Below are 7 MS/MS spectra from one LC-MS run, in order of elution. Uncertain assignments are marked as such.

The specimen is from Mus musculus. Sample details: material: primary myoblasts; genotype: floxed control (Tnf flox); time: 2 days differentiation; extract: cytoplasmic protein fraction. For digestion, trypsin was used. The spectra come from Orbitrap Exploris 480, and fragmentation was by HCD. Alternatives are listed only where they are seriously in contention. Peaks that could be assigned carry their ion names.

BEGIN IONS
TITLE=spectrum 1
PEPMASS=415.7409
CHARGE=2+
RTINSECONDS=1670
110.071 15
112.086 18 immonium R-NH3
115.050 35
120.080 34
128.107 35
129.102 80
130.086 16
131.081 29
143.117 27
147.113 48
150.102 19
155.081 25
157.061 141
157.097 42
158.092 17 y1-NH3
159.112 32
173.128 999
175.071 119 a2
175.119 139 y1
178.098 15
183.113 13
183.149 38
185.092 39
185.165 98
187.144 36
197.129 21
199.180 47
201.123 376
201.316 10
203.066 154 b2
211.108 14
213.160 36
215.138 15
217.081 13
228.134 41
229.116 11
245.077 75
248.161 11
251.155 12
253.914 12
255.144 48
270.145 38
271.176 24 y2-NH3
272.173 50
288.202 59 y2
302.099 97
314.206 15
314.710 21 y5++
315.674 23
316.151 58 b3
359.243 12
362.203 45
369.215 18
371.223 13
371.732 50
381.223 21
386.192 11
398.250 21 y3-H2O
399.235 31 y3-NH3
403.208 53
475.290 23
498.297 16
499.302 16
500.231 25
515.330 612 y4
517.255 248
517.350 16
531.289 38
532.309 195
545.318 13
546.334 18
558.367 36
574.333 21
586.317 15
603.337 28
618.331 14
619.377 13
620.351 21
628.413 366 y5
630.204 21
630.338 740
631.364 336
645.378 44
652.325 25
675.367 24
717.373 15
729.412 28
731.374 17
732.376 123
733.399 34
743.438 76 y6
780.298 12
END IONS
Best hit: SDIVQLR [60%]
Measured neutral mass: 829.467 Da

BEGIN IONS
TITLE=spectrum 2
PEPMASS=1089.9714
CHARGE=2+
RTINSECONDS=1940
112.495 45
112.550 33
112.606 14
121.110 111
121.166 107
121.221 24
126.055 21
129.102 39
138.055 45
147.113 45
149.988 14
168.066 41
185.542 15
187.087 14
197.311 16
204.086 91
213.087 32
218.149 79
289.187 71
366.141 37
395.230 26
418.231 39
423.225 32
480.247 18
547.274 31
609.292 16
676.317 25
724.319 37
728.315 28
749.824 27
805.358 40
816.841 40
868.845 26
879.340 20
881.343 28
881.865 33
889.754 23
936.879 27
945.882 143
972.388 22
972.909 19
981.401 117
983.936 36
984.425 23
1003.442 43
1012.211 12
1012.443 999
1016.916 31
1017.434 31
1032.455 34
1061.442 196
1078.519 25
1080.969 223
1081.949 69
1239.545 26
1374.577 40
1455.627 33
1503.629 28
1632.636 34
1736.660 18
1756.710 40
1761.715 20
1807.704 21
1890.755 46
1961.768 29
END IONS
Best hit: no reliable match
Measured neutral mass: 2177.928 Da

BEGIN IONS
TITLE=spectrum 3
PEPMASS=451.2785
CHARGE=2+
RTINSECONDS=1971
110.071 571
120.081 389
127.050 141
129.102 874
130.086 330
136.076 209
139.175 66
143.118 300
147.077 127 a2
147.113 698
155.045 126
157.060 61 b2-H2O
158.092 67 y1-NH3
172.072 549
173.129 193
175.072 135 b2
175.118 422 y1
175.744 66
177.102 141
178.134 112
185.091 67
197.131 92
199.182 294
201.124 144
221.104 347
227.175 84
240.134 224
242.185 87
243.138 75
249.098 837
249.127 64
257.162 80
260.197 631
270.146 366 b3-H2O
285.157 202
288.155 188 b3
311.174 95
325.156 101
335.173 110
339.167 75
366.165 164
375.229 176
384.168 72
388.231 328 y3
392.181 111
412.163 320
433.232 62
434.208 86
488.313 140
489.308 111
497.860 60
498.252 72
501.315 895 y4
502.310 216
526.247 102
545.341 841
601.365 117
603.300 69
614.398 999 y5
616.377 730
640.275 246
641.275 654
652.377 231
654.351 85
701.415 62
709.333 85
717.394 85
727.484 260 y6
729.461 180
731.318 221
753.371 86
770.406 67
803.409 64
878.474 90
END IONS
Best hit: SSIIIVNR [85%]
Intensity explained: 22%
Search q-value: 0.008
Organism: Mus musculus
Measured neutral mass: 900.542 Da

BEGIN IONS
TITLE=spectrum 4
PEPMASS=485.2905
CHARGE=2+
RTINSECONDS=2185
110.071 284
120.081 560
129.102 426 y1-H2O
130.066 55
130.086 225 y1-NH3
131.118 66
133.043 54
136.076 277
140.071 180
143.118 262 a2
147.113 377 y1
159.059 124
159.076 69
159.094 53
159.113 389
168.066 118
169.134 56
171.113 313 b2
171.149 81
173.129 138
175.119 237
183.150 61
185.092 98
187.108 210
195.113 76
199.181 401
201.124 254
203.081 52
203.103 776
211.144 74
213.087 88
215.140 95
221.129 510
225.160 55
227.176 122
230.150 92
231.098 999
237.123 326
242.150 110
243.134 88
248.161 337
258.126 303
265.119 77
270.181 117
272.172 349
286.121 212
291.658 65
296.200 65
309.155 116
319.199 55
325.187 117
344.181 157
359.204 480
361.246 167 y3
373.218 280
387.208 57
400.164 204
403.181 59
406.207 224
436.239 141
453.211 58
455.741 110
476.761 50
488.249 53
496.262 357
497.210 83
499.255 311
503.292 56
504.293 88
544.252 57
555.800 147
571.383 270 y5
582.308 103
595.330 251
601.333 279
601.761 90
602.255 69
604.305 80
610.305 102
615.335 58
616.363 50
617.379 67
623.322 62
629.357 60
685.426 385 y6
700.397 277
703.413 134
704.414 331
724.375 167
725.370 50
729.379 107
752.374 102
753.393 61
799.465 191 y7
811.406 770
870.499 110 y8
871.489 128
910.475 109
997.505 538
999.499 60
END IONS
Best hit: VANNPLTIK [85%]
Intensity explained: 14%
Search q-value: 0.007
Organism: Mus musculus
Measured neutral mass: 968.566 Da

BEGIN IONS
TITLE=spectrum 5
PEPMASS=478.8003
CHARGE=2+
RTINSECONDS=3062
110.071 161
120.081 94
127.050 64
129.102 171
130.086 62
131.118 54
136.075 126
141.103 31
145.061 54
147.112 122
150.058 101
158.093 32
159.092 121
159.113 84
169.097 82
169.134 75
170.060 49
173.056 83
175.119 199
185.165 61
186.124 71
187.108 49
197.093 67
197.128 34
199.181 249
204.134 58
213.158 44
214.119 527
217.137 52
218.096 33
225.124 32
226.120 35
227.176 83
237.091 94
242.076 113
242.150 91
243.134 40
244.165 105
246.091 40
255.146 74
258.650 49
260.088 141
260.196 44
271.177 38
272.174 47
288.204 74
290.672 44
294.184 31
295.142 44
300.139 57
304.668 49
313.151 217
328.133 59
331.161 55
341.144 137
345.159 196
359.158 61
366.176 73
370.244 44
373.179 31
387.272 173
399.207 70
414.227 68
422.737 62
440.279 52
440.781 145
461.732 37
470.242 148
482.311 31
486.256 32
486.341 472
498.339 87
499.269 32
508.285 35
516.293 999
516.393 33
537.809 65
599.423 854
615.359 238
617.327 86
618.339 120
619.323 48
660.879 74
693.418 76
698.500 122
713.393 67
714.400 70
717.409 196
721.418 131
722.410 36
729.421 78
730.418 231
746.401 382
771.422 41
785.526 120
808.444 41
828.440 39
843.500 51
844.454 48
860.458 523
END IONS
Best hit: no confident match
Measured neutral mass: 955.586 Da

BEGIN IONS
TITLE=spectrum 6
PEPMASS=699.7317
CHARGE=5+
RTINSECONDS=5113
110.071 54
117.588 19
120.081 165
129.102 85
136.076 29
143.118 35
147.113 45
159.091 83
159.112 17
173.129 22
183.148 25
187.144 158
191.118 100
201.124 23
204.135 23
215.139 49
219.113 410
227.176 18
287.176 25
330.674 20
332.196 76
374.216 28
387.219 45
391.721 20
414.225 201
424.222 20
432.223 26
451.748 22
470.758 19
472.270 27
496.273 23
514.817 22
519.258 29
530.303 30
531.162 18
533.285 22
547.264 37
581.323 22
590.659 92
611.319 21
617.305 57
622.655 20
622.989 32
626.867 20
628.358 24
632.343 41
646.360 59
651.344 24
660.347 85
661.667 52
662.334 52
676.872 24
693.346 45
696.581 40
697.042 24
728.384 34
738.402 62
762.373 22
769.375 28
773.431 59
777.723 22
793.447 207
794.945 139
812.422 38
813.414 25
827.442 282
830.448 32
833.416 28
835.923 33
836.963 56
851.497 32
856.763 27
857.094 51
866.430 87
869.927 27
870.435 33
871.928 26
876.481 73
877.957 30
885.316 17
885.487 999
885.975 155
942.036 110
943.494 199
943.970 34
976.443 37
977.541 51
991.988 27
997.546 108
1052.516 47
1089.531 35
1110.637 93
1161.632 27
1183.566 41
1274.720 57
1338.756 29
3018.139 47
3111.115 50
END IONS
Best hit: no peptide assigned
Measured neutral mass: 3493.622 Da

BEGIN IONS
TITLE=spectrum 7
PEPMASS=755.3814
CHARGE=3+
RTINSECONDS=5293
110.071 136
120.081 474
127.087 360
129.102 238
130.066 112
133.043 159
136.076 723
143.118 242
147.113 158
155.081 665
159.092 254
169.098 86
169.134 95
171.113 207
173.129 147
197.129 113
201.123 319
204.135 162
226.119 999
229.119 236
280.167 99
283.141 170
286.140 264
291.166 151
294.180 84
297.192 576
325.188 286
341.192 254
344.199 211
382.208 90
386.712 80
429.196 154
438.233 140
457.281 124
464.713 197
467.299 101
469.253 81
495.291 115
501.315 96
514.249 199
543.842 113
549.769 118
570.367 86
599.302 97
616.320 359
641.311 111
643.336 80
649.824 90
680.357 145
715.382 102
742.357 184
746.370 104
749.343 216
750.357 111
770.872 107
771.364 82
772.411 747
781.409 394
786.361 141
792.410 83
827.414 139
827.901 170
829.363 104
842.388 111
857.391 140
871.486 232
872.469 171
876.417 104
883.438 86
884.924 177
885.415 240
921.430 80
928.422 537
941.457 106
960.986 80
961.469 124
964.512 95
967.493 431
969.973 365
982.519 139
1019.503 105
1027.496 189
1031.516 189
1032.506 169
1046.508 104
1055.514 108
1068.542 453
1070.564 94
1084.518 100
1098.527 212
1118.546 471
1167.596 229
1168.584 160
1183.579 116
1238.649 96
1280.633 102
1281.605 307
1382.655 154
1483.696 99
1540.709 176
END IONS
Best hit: unknown
Measured neutral mass: 2263.122 Da
Some peaks fit a peptide that may have been co-isolated: GPAVGIDLGTTYSC[Carbamidomethyl]VGVFQHGK/3 at m/z 755.05, with 147.113 (y1) | 155.081 (b2) | 204.135 (y2) | 226.119 (b3) | 325.188 (b4) | 341.192 (y3) | 382.208 (b5) | 469.253 (y4) | 495.291 (b6) | 616.320 (y5) | 772.411 (y7) | 982.519 (b11) | 1031.516 (y9) | 1118.546 (y10) | 1281.605 (y11) | 1382.655 (y12) | 1483.696 (y13)